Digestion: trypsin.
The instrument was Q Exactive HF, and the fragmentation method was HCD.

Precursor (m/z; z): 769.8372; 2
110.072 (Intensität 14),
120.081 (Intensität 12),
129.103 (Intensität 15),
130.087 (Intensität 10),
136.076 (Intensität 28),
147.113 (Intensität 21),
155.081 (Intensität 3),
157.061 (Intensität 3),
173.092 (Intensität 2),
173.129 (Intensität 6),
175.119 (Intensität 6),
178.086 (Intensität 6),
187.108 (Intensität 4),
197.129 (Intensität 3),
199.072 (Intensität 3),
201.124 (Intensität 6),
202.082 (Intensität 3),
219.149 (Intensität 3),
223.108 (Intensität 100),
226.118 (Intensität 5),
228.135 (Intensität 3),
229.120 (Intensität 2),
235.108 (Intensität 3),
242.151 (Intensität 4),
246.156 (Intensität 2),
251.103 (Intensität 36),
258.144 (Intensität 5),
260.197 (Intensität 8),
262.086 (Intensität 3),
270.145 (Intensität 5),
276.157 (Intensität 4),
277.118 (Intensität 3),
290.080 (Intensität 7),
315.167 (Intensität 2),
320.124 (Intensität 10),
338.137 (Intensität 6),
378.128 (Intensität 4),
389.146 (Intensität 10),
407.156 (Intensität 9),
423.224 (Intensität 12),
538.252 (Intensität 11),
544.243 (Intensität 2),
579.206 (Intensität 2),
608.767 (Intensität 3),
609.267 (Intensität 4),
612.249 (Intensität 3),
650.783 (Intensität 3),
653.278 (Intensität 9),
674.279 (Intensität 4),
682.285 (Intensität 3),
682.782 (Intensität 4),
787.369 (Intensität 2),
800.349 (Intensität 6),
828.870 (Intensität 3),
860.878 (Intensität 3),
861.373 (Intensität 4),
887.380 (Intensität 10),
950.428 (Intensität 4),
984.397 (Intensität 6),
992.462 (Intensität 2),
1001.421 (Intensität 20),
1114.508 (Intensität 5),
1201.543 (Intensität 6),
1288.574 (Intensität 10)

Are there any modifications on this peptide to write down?
No, none.

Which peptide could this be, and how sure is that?
SYSSINSFDDFEK (99%)

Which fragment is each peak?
{"a2": 223.11, "b2": 251.10, "immonium Y": 136.08, "y1": 147.11, "b9": 1001.42, "y1-H2O": 129.10, "y3": 423.22, "immonium F": 120.08, "b5": 538.25, "y11": 1288.57, "y1-NH3": 130.09, "b3-H2O": 320.12, "y7": 887.38, "b4-H2O": 407.16, "y5": 653.28, "internal SI-CO": 173.13, "y6": 800.35, "b9-NH3": 984.40, "b3": 338.14, "y10": 1201.54, "internal SI": 201.12, "y2-H2O": 258.14, "y9": 1114.51, "internal FDD": 378.13, "y2": 276.16, "internal IN": 228.14, "internal NS": 202.08, "internal FE": 277.12, "internal SF": 235.11, "internal SIN": 315.17}

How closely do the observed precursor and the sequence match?
From the calculated m/z, 769.8359, an error of +1.7 ppm follows.

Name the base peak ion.
That's a2 at m/z 223.108, in other words the first 2 residues (SY), charge 1+, minus CO.

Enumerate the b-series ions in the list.
b2, b3, b5 and b9.